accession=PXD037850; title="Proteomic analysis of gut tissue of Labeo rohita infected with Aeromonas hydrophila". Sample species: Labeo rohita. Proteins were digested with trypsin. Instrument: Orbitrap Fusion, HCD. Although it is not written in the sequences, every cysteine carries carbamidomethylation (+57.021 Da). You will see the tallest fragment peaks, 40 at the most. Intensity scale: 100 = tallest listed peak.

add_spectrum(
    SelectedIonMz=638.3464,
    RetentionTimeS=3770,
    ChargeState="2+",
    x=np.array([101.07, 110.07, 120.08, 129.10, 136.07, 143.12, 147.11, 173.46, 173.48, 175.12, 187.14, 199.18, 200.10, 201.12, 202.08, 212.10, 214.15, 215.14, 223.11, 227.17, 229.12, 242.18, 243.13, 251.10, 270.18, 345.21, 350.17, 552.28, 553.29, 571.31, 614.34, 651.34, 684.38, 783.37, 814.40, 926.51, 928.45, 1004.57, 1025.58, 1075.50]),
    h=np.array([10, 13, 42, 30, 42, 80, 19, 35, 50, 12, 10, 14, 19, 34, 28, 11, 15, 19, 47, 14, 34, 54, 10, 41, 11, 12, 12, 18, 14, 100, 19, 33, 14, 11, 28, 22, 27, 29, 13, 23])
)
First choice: SYVEIIPPTEK (likely); SYVELLPPTEK (unlikely)
Mass alone cannot separate the I and L versions.
Neutral mass: 1274.678 Da
Annotation (first sequence): y5 571.31, a2 223.11, immonium Y 136.07, b2 251.10, y1-H2O 129.10, y8 926.51, y1 147.11, y5-H2O 553.29, y9 1025.58, b3 350.17
Likely co-fragmented peptide: SNFNYVEFTR (2+, m/z 638.80): y1 175.12, b2 202.08, y4 552.28, y5 651.34, y6 814.40, y7 928.45